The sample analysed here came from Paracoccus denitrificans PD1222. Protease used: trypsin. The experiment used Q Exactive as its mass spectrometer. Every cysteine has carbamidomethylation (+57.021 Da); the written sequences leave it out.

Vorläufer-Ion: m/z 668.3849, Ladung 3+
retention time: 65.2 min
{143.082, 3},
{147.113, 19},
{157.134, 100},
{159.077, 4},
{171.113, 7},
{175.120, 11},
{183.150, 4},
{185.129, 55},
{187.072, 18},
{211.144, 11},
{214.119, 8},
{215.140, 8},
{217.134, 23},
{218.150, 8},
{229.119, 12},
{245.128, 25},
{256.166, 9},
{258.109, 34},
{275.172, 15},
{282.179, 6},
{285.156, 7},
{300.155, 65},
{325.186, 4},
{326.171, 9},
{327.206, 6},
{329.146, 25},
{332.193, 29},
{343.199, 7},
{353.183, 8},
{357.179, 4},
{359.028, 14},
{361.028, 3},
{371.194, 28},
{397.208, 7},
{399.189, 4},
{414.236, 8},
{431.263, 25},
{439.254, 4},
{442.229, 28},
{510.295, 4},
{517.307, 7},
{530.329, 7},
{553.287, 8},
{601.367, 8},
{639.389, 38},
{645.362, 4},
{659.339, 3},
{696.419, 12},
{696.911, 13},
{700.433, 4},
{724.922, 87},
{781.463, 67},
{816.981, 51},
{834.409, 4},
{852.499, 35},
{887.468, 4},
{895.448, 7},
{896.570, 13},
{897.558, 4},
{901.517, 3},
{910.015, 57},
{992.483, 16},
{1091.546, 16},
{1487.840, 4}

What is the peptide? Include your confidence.
ALDAALGNPQRPVVAVVGGAK, 99%

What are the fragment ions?
| m/z | ion |
|---|---|
| 143.082 | internal AA |
| 147.113 | y1 |
| 157.134 | a2 |
| 159.077 | internal DA-28 |
| 171.113 | internal LG |
| 185.129 | b2 |
| 187.072 | internal DA |
| 214.119 | internal VGG |
| 218.150 | y2 |
| 229.119 | internal LD |
| 256.166 | internal AAL |
| 258.109 | internal DAA |
| 275.172 | y3 |
| 285.156 | internal LGN |
| 300.155 | b3 |
| 327.206 | internal AVVG |
| 332.193 | y4 |
| 343.199 | a4 |
| 353.183 | b4-18 |
| 371.194 | b4 |
| 414.236 | y5-17 |
| 431.263 | y5 |
| 442.229 | b5 |
| 530.329 | y6 |
| 601.367 | y7 |
| 639.389 | y13^2+ |
| 700.433 | y8 |
| 724.922 | y15^2+ |
| 781.463 | y16^2+ |
| 816.981 | y17^2+ |
| 852.499 | y18^2+ |
| 910.015 | y19^2+ |

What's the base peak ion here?
Peak m/z 157.134 -> a2: the first 2 residues (AL), charge 1+, minus CO.

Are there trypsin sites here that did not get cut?
Missed cleavages: none.

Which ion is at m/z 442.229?
The annotation at m/z 442.229 is b5, which stands for the first 5 residues (ALDAA), charge 1+.

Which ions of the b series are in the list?
b2, b3, b4 and b5.